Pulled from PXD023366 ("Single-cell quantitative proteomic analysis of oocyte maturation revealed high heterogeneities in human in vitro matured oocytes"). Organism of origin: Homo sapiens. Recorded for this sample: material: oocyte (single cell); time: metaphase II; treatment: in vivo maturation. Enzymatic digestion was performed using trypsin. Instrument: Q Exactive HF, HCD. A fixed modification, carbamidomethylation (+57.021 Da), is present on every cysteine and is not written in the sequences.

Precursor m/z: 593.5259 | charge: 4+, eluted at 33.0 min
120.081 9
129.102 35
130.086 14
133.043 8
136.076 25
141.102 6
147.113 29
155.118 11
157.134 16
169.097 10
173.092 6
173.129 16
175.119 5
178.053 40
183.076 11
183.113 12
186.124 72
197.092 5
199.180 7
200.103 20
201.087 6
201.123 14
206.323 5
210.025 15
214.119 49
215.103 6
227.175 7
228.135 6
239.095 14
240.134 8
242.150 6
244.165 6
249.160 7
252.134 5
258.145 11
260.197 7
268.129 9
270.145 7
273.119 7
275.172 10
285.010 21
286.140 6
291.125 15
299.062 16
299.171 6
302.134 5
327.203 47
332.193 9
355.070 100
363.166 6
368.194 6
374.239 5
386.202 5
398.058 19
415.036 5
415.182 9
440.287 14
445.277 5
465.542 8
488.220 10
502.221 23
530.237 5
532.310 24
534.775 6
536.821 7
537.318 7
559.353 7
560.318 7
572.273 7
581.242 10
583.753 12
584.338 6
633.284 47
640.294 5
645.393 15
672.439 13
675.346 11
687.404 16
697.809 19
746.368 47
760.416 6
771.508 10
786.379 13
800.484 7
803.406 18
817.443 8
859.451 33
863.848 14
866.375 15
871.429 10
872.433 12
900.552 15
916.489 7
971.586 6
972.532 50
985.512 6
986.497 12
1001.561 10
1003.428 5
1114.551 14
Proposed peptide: RGHDDLGDHYLDCGDLSNALK - very high
Mods: only the fixed ones | Chemical formula: C98H151N31O36S | Error: +3.6 ppm | Matched intensity: 22% | Protein: COP9 signalosome complex subunit 1 (GPS1, Q13098) | Location: 163-183 | Neutral mass: 2370.074 Da | Residues whose order the peaks leave open: R1-D5, L6-D8, N18-A19
Interpreted peaks: 129.102: y1-H2O+, 147.113: y1+, 136.076: imm Y, 532.310: y5+, 502.221: b9++, 697.809: b12++, 291.125: b5++, 866.375: b8+, 645.393: y6+, 130.086: y1-NH3+, 863.848: b15++, 583.753: b10++, 258.145: y5-NH3++, 581.242: b5+, 133.043: imm C(cam), 817.443: y8+, 465.542: b12+++, 260.197: y2+, 760.416: y7+, 640.294: b11++, 445.277: y4+, 1003.428: b9+
Another precursor seems to contribute: NVLLLGEDGAGK (2+, m/z 593.33): 214.119: b2+, 275.172: y3+, 327.203: b3+, 332.193: y4+, 440.287: b4+, 633.284: y7+, 746.368: y8+, 859.451: y9+, 972.532: y10+